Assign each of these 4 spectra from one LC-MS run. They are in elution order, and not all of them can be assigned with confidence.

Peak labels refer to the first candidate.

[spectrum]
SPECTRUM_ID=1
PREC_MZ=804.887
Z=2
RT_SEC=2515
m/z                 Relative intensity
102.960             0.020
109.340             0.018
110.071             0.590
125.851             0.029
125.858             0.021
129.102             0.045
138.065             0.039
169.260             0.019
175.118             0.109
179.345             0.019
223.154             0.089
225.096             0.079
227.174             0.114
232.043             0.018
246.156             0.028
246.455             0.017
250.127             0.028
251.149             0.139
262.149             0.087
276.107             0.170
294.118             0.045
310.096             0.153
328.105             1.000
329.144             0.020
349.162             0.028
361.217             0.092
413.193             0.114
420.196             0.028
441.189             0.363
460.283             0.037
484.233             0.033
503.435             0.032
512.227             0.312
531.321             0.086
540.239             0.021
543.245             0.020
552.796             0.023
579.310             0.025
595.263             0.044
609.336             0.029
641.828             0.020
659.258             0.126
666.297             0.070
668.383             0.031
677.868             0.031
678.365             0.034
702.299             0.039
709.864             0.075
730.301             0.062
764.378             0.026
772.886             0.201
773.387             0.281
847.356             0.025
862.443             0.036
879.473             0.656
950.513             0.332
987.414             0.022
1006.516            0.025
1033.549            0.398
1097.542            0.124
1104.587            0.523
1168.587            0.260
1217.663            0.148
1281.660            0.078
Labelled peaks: 175.118 is y1 | 262.149 is y2 | 361.217 is y3 | 460.283 is y4 | 531.321 is y5 | 668.383 is y6 | 879.473 is y8 | 950.513 is y9 | 1097.542 is y10 | 1168.587 is y11 | 1281.660 is y12 | 709.864 is y13 2+ | 328.105 is b3 | 441.189 is b4 | 512.227 is b5 | 659.258 is b6 | 730.301 is b7 | 862.443 is y8-NH3 | 1033.549 is y10-CH4SO | 1104.587 is y11-CH4SO | 1217.663 is y12-CH4SO | 677.868 is y13-CH4SO 2+ | 310.096 is b3-H2O | 595.263 is b6-CH4SO | 666.297 is b7-CH4SO | 413.193 is a4 | 484.233 is a5 | 702.299 is a7 | 772.886 is p-CH4SO 2+ | 223.154 is HL-CO internal | 251.149 is HL internal | 349.162 is PNH internal | 420.196 is APNH internal | 110.071 is immonium H | 678.365 is y13-CH4SO 2+ iso1 | 773.387 is p-CH4SO 2+ iso1
Sequence: SCHLAM[Oxidation]APNHAVVSR
Confidence in the match: high, 99%

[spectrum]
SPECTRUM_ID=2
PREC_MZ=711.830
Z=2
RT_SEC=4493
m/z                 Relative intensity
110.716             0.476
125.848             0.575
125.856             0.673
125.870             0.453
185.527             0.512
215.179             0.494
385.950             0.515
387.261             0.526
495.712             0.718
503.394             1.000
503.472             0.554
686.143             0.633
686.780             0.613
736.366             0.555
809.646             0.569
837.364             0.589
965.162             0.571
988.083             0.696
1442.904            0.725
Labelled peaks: -
Sequence: unassigned

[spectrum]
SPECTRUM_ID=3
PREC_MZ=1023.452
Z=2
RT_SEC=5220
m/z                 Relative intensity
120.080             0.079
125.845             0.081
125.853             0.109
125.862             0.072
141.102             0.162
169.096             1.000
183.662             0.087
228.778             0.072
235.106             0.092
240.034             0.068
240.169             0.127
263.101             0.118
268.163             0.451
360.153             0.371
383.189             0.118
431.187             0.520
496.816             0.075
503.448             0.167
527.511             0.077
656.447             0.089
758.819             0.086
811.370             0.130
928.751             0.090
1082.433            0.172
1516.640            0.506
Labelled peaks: 811.370 is y7 | 1516.640 is y13 | 758.819 is y13 2+ | 263.101 is b2 | 360.153 is b3 | 431.187 is b4 | 235.106 is a2 | 268.163 is PAV internal | 120.080 is immonium F
Sequence: DFPAVPYSGWDFNDGKCK
Confidence in the match: fairly high, 90%

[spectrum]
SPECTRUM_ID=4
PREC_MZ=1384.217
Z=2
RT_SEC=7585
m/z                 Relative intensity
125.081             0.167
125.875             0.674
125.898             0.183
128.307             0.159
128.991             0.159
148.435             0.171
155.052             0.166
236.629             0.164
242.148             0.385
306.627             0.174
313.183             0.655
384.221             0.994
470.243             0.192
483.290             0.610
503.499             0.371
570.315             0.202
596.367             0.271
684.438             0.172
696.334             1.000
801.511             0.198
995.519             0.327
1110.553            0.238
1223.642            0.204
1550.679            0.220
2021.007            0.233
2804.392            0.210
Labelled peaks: 470.243 is y4 | 696.334 is y6 | 995.519 is y9 | 1110.553 is y10 | 1223.642 is y11 | 242.148 is b3 | 313.183 is b4 | 384.221 is b5 | 483.290 is b6 | 596.367 is b7 | 2021.007 is y18-CH4SO
Sequence: AAVAAVLSPEEFM[Oxidation]VLLDSVLPESAHR
Confidence in the match: fairly high, 90%

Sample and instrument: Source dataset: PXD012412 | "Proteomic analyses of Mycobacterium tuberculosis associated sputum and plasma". Organisms in this study: Mycobacterium tuberculosis and Homo sapiens. Sample conditions: extract: FASP tryptic digest. Enzymatic digestion was performed using trypsin. Run on Q Exactive, fragmented with HCD.